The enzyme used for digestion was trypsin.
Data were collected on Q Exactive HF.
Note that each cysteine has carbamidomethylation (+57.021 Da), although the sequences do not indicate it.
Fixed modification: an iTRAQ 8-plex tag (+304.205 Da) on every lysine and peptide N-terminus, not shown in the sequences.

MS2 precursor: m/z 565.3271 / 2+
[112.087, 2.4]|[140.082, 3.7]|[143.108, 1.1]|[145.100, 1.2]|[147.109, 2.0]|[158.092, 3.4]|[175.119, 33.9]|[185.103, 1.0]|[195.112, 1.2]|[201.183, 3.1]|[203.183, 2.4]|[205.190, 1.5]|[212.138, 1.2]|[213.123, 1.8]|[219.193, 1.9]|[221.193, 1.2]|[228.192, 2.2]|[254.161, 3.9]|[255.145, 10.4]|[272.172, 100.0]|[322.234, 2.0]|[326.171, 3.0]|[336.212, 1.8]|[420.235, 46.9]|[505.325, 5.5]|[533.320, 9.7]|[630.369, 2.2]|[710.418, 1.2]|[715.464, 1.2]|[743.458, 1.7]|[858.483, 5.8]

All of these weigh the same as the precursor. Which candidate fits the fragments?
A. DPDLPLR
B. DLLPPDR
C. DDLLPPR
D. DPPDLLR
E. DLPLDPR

The answer is E.

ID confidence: confident
Matched peaks: 175.119 y1, 272.172 y2, 710.418 y6, 420.235 b1, 533.320 b2, 630.369 b3, 743.458 b4, 858.483 b5, 158.092 y1-NH3, 254.161 y2-H2O, 255.145 y2-NH3, 505.325 a2, 715.464 a4, 326.171 internal PLD, 112.087 Imm-R-NH3